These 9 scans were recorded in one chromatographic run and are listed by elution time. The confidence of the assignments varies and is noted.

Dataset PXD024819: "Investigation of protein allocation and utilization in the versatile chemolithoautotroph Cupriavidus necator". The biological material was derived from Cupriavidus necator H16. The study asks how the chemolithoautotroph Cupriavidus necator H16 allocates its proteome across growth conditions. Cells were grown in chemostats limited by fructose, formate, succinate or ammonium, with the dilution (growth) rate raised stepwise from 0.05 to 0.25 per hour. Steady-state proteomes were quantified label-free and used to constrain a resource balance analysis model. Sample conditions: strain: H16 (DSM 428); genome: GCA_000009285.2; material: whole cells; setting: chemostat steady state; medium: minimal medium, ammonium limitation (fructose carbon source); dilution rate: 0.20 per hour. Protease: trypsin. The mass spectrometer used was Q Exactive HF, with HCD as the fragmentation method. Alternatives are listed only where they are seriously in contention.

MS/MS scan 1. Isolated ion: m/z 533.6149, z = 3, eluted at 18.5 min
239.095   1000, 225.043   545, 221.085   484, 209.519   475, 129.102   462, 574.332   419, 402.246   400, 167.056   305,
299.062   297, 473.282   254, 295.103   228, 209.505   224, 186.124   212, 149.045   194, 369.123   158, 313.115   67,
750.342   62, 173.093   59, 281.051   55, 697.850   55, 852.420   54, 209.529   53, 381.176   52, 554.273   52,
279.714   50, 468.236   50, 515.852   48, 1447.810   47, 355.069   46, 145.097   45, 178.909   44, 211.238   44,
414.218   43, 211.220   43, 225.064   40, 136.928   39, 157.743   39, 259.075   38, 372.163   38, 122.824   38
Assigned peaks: -
Assignment: no peptide assigned

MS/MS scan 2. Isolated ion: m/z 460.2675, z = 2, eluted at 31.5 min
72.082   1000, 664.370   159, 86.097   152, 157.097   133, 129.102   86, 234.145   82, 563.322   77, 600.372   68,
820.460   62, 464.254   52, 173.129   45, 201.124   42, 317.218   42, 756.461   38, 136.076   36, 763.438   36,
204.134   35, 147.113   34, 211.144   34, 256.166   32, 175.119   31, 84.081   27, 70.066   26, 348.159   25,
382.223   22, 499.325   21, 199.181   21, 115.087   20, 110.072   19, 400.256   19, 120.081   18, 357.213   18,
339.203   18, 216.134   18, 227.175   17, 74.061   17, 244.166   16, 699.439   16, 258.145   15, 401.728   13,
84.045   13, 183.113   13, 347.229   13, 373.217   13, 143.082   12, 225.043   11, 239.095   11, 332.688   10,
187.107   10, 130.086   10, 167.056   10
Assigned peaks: -
Assignment: unidentified

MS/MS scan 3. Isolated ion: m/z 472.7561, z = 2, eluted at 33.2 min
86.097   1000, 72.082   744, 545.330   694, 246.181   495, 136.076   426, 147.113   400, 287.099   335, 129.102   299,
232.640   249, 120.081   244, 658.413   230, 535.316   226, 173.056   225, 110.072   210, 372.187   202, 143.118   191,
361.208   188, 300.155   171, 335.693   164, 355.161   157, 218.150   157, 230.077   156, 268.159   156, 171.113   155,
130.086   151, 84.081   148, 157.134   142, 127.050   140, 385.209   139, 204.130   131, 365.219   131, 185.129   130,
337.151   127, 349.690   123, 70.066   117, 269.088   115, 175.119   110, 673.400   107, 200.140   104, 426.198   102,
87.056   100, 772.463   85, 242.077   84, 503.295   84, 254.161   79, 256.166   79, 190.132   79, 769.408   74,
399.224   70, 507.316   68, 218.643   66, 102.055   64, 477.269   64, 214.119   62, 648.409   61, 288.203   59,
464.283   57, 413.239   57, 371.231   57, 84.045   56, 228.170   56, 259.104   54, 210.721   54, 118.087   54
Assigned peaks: immonium V 72.082 | immonium E-H2O 84.045 | immonium K-NH3 84.081 | immonium L/I 86.097 | immonium N 87.056 | immonium E 102.055 | y(1)-H2O 129.102 | y(1)-NH3 130.086 | y(1) 147.113 | b(2) 173.056 | internal-IEG 300.155 | b(4) 385.209 | internal-LIEG 413.239 | y(7) 772.463
Assignment: GDVLIEGNK (45%)

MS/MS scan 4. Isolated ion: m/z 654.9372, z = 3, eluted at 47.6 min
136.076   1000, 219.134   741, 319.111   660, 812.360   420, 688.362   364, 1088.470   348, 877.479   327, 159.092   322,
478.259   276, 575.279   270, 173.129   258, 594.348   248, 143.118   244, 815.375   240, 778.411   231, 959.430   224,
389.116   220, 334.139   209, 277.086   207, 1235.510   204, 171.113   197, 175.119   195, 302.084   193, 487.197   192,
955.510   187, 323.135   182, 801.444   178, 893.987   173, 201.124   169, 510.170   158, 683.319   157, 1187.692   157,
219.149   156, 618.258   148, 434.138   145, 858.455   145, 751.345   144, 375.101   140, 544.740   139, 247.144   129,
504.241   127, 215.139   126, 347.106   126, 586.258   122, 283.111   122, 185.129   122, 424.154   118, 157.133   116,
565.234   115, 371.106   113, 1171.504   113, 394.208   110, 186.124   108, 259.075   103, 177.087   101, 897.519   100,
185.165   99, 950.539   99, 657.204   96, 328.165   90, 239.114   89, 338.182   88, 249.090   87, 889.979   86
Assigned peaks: -
Assignment: unassigned

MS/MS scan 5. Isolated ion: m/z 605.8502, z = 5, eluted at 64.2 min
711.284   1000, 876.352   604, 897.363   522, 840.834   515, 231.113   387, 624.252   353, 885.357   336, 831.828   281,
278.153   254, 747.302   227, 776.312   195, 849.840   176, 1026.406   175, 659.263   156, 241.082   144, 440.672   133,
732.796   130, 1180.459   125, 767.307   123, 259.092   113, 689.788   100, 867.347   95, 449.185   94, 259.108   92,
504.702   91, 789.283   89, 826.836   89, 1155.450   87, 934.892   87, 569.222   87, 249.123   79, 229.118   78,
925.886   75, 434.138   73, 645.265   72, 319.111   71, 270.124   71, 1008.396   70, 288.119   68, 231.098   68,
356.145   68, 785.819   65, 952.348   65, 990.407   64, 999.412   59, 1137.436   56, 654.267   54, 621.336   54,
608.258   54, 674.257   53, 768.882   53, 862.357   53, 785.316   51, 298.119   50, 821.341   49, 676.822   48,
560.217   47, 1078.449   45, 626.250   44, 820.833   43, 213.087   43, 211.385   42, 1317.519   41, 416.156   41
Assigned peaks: -
Assignment: not identified

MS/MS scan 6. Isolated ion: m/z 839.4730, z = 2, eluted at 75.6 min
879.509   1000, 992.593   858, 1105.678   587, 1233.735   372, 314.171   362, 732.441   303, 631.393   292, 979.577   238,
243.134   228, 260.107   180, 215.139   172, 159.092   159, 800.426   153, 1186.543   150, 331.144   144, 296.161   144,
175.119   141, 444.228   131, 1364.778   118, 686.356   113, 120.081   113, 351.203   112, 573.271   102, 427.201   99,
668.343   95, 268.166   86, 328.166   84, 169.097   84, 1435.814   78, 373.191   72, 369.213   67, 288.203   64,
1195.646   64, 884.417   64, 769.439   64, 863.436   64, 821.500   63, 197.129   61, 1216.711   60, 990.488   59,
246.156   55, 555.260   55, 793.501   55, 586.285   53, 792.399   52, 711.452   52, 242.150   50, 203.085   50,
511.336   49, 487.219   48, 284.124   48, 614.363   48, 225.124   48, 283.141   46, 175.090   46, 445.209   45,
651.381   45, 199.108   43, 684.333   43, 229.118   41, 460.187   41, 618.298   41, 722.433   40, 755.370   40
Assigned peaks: y(1) 175.119 | y(2) 246.156 | b(3)-H2O 296.161 | b(3) 314.171 | b(6)-H2O 668.343 | y(7) 793.501 | y(9) 992.593 | y(12) 1364.778
Assignment: AELSERAQALLLHAR (50%)

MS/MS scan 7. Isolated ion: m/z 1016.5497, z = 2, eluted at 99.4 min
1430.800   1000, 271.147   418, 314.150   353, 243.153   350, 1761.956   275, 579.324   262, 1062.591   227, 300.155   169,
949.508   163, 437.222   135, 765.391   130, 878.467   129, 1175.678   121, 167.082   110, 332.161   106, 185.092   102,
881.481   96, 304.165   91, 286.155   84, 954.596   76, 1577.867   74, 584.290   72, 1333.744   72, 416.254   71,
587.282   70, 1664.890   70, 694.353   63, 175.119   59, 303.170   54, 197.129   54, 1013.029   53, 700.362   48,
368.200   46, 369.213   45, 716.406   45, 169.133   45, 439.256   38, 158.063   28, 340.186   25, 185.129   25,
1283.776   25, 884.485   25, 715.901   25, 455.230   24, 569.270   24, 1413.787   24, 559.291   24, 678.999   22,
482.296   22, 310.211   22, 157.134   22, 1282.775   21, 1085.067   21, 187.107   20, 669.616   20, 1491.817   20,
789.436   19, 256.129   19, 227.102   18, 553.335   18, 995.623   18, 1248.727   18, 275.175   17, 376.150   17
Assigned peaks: -
Assignment: no confident match

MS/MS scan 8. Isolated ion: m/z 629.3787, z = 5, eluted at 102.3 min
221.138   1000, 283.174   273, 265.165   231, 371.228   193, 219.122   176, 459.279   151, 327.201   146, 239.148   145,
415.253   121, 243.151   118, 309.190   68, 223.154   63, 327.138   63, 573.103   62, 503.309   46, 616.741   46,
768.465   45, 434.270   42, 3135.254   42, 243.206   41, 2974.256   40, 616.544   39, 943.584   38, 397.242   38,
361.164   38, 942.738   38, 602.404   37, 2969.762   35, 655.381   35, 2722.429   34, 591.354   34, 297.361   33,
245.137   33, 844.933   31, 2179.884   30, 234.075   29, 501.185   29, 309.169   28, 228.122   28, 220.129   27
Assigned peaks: -
Assignment: unassigned

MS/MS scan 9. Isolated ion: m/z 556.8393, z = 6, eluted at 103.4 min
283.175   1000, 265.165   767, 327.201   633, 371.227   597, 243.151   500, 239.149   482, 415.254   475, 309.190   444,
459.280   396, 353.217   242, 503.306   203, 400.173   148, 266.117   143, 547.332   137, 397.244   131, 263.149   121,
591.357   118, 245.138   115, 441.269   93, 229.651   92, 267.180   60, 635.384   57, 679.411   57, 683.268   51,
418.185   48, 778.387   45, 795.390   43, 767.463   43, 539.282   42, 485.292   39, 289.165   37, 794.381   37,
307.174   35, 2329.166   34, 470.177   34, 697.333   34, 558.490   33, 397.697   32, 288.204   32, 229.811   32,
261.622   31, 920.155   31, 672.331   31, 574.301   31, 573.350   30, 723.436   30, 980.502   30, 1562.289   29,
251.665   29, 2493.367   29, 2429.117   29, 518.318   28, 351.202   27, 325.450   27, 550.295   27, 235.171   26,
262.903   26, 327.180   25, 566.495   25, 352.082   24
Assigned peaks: -
Assignment: unassigned